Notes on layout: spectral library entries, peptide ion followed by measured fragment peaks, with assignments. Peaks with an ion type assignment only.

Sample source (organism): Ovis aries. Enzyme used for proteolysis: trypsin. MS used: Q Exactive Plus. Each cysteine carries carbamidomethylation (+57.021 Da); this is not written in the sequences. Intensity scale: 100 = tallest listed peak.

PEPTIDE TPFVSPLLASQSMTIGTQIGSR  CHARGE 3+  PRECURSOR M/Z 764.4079
171.113	7	a2
175.119	17	y1
319.171	13	y3
346.177	10	b3
432.263	8	y4
445.242	8	b4
532.275	11	b5
560.313	10	y5
661.362	19	y6
700.378	9	y7-H2O
718.383	100	y7
742.414	25	b7
831.469	37	y8
837.487	6	b8-H2O
855.503	19	b8
926.538	12	b9
932.515	48	y9
1063.558	18	y10
1132.577	7	y11-H2O
1150.592	25	y11
Confidence: 0.99

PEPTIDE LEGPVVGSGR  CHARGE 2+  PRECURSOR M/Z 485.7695
70.066	38	imm. P
72.081	28	imm. V
84.045	8	imm. E-H2O
86.097	100	imm. L/I
102.055	10	imm. E
112.087	4	imm. R-NH3
127.087	13	int(GP-CO)
155.081	25	int(GP)
158.092	4	y1-NH3
169.133	16	int(PV-CO)
175.119	17	y1
197.128	11	int(PV)
215.139	46	a2
243.133	18	b2
254.149	14	int(GPV)
300.155	3	b3
319.172	3	y3
336.195	6	y7 2+
353.218	2	int(GPVV)
359.167	3	y4-NH3
376.193	43	y4
458.234	2	y5-NH3
475.262	37	y5
574.330	11	y6
671.383	8	y7
728.404	32	y8
839.435	2	y9-H2O
857.447	5	y9
Confidence: 0.99

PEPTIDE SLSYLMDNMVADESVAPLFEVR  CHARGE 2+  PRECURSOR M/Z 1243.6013
173.128	21	a2
175.119	25	y1
201.123	18	b2
251.103	13	int(SY)
270.144	15	b3-H2O
274.186	22	y2
277.155	7	int(YL)
288.155	10	b3
361.117	11	int(MDN)
364.186	11	int(LSY)
403.229	11	y3
433.208	24	b4-H2O
451.222	6	b4
546.293	9	b5-H2O
550.298	12	y4
564.302	9	b5
743.416	11	y6-NH3
760.435	84	y6
831.472	60	y7
930.532	8	y8
1017.572	35	y9
1055.451	12	b9
1146.617	53	y10
1332.683	100	y12
1431.747	53	y13
1562.784	25	y14
1791.861	32	y16
1922.895	23	y17
Confidence: 0.99

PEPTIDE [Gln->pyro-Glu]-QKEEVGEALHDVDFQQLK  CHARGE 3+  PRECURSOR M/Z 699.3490
147.113	100	y1
185.092	28	b3 2+
222.124	41	b2-H2O
240.134	93	b2
258.108	36	int(GEA)
260.197	35	y2
351.167	71	b3-H2O
369.176	59	b3
498.219	46	b4
565.283	54	y9 2+
569.292	27	a5
597.289	41	b5
750.385	44	y13 2+
778.409	40	y6
877.480	34	y7
992.506	85	y8
1087.496	42	b10-NH3
1129.567	71	y9
Confidence: 0.99

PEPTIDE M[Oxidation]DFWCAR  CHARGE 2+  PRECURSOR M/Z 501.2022
88.040	7	imm. D
104.053	18	imm. M
112.087	7	imm. R-NH3
120.081	100	imm. F
158.092	10	y1-NH3
159.091	29	imm. W
175.119	56	y1
199.071	11	b2-CH4SO
246.156	14	y2
263.069	16	b2
389.158	8	y3-NH3
406.186	33	y3
410.138	7	b3
592.265	39	y4
739.329	16	y5
Confidence: 0.99

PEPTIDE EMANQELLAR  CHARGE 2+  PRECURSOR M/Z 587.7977
84.045	29	imm. E-H2O
86.097	100	imm. L/I
87.056	7	imm. N
101.071	23	imm. Q
102.055	20	a1
104.053	11	imm. M
112.087	7	imm. R-NH3
158.092	8	y1-NH3
175.119	49	y1
233.095	29	a2
246.156	19	y2
261.090	11	b2
359.240	20	y3
472.324	26	y4
601.361	23	y5
712.403	10	y6-NH3
729.425	18	y6
843.468	17	y7
914.506	30	y8
Confidence: 0.99